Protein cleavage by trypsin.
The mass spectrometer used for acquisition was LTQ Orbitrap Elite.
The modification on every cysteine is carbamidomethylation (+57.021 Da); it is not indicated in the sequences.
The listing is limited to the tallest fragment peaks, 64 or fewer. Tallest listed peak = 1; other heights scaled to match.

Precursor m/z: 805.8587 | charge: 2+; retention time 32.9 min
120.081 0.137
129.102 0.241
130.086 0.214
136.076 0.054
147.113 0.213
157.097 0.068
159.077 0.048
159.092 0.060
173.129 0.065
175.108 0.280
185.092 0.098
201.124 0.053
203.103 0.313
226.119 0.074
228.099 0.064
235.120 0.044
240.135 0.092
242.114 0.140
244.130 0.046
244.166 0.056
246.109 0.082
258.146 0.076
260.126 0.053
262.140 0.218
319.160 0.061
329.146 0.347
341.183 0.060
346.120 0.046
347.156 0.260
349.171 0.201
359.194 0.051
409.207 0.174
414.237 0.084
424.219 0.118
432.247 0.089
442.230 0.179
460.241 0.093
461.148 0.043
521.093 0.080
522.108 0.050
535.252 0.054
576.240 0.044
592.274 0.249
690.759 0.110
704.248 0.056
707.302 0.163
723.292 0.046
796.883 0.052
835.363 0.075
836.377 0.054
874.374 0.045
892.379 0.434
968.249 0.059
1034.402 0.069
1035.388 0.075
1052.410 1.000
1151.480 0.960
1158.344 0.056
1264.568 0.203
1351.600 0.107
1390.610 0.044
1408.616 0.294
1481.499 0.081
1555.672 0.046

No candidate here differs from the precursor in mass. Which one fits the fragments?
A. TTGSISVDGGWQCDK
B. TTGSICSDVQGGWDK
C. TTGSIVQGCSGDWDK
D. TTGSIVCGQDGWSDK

It is D, TTGSIVCGQDGWSDK.

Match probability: 99%
Peak identities:
147.113 → y1
262.140 → y2
349.171 → y3
535.252 → y4
592.274 → y5
707.302 → y6
835.363 → y7
892.379 → y8
1052.410 → y9
1151.480 → y10
576.240 → y10^2+
1264.568 → y11
1351.600 → y12
1408.616 → y13
203.103 → b2
260.126 → b3
347.156 → b4
460.241 → b5
129.102 → y1-18
130.086 → y1-17
244.130 → y2-18
874.374 → y8-18
1034.402 → y9-18
1035.388 → y9-17
1390.610 → y13-18
185.092 → b2-18
242.114 → b3-18
329.146 → b4-18
442.230 → b5-18
175.108 → a2
319.160 → a4
432.247 → a5
159.077 → internal TG
173.129 → internal SI-28
201.124 → internal SI
228.099 → internal TGS-18
240.135 → internal GSI-18
246.109 → internal TGS
258.146 → internal GSI
346.120 → internal CGQ
359.194 → internal TGSI
461.148 → internal CGQD
159.092 → imm. W